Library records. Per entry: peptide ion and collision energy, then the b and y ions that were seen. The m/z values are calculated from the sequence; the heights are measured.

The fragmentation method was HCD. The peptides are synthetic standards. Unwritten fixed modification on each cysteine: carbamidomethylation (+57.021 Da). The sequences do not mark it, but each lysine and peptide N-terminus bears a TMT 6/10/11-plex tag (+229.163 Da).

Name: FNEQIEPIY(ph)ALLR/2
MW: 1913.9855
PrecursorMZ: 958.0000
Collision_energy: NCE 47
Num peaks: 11
175.119 100 y(1)
288.203 21 y(2)
377.239 47 b(1)
401.287 12 y(3)
472.324 13 y(4)
491.282 34 b(2)
620.324 54 b(3)
748.383 77 b(4)
861.467 20 b(5)
925.491 18 y(7)
990.509 28 b(6)

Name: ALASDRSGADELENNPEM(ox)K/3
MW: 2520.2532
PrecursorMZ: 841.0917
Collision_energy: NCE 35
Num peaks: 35
301.207 21 b(1)
375.207 12 y(4) 2+
376.276 22 y(1)
414.291 14 b(2)
422.248 7 b(6) 2+
465.764 2 b(7) 2+
485.328 10 b(3)
523.311 10 y(2)
529.793 3 b(9) 2+
572.361 5 b(4)
587.307 100 b(10) 2+
651.828 24 b(11) 2+
687.387 29 b(5)
708.370 12 b(12) 2+
749.406 20 y(4)
772.891 29 b(13) 2+
829.913 27 b(14) 2+
843.489 2 b(6)
863.449 3 y(5)
886.934 54 b(15) 2+
917.944 5 y(14) 2+
935.461 6 b(16) 2+
977.492 8 y(6)
999.982 15 b(17) 2+
1054.492 2 y(17) 2+
1106.535 4 y(7)
1111.034 2 y(18) 2+
1173.606 15 b(10)
1219.619 3 y(8)
1302.649 5 b(11)
1348.662 4 y(9)
1415.733 3 b(12)
1544.775 5 b(13)
1658.818 4 b(14)
1772.861 6 b(15)

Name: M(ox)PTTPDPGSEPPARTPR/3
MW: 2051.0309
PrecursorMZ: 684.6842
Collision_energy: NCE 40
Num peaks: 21
175.119 7 y(1)
272.172 4 y(2)
349.209 3 y(6) 2+
373.219 2 y(3)
377.206 8 b(1)
397.735 47 y(7) 2+
462.257 1 y(8) 2+
505.773 1 y(9) 2+
534.283 1 y(10) 2+
575.306 1 b(3)
582.810 100 y(11) 2+
676.354 3 b(4)
688.849 2 y(13) 2+
697.410 4 y(6)
739.373 1 y(14) 2+
794.463 9 y(7)
838.424 5 y(16) 2+
888.433 5 b(6)
1067.559 1 y(10)
1164.612 5 y(11)
1376.692 1 y(13)

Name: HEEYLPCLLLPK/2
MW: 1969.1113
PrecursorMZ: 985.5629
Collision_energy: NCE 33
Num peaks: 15
367.229 11 b(1)
376.276 11 y(1)
473.328 100 y(2)
496.272 11 b(2)
579.776 3 b(7) 2+
586.413 14 y(3)
625.314 17 b(3)
699.497 5 y(4)
788.378 27 b(4)
901.462 40 b(5)
1069.664 22 y(7)
1182.748 3 y(8)
1271.629 4 b(8)
1384.713 5 b(9)
1497.797 6 b(10)

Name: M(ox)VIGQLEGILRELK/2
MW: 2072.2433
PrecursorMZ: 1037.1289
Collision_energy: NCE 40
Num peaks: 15
376.276 83 y(1)
377.206 52 b(1)
476.274 37 b(2)
489.360 39 y(2)
529.350 28 y(7) 2+
618.402 41 y(3)
774.503 14 y(4)
849.030 18 y(13) 2+
887.588 17 y(5)
1057.693 100 y(7)
1186.736 37 y(8)
1299.820 45 y(9)
1484.900 97 y(11)
1597.984 55 y(12)
1697.052 34 y(13)

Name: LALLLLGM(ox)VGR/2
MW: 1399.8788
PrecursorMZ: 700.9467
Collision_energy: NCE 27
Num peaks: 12
343.254 100 b(1)
414.291 50 b(2)
527.375 50 b(3)
535.266 50 y(5)
640.460 50 b(4)
648.350 25 y(6)
753.544 50 b(5)
761.434 25 y(7)
866.628 50 b(6)
874.518 50 y(8)
987.602 25 y(9)
1058.639 50 y(10)

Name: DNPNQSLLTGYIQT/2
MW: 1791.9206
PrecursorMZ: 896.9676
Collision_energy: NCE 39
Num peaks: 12
120.066 12 y(1)
248.124 23 y(2)
345.197 46 b(1)
459.240 100 b(2)
556.293 14 b(3)
670.336 51 b(4)
798.394 52 b(5)
885.426 97 b(6)
998.510 70 b(7)
1111.594 27 b(8)
1212.642 10 b(9)
1269.664 19 b(10)